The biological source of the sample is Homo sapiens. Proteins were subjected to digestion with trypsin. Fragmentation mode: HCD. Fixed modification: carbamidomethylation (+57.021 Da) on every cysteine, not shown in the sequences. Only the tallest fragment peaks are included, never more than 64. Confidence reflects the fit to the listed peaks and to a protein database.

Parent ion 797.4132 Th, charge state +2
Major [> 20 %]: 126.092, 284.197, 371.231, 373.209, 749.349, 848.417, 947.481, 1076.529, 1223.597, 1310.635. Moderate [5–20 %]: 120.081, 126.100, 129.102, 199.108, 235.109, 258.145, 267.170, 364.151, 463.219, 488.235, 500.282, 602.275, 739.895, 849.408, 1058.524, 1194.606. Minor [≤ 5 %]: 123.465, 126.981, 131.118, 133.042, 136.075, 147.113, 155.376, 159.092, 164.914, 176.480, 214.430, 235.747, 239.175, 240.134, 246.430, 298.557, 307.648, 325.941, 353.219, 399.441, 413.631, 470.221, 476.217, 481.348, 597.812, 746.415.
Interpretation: [Acetyl]-IKSFEVVFNDPEK
Estimated probability: 75%
Competing matches: IK[Acetyl]SFEVVFNDPEK [25%]
Protein's organism: Homo sapiens
What each peak is, assuming the first: 120.081: imm. F; 129.102: y1-H2O; 147.113: y1; 235.109: int. SF; 258.145: y2-H2O; 267.170: b2-NH3; 284.197: b2; 353.219: b3-H2O; 364.151: int. SFE; 371.231: b3; 373.209: y3; 463.219: int. SFEV; 470.221: y4-H2O; 476.217: int. VFND; 488.235: y4; 500.282: b4-H2O; 602.275: y5; 746.415: b6; 749.349: y6; 848.417: y7; 947.481: y8; 1058.524: y9-H2O; 1076.529: y9; 1223.597: y10; 1310.635: y11